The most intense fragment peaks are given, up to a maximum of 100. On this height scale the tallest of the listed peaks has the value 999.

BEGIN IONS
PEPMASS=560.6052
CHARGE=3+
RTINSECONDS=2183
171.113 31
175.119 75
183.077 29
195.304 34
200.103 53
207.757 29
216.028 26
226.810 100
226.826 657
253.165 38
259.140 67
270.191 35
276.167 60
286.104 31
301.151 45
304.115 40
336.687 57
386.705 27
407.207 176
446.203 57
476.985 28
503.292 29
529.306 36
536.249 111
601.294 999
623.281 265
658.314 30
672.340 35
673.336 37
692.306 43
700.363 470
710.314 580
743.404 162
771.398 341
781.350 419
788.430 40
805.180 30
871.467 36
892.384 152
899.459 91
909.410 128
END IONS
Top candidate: IRDTDVAQASSEMTR
Probability correct: 0.99
Molecular formula: C66H114N22O27S
Backbone bonds with an ion: 11 of 14
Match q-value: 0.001
Measured neutral mass: 1678.794 Da
Labelled peaks: 171.113 (internal-VA), 175.119 (y1), 200.103 (internal-AQ), 253.165 (b2-NH3), 259.140 (y2-NH3), 270.191 (b2), 276.167 (y2), 286.104 (internal-SSE-H2O), 301.151 (b5^2), 304.115 (internal-SSE), 407.207 (y3), 446.203 (y8-H2O^2), 536.249 (y4), 601.294 (b5), 623.281 (y5), 692.306 (y6-H2O), 700.363 (b6), 710.314 (y6), 743.404 (a7), 771.398 (b7), 781.350 (y7), 871.467 (a8), 892.384 (y8-NH3), 899.459 (b8), 909.410 (y8)

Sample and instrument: Proteins were subjected to digestion with trypsin. The instrument was Orbitrap Fusion Lumos.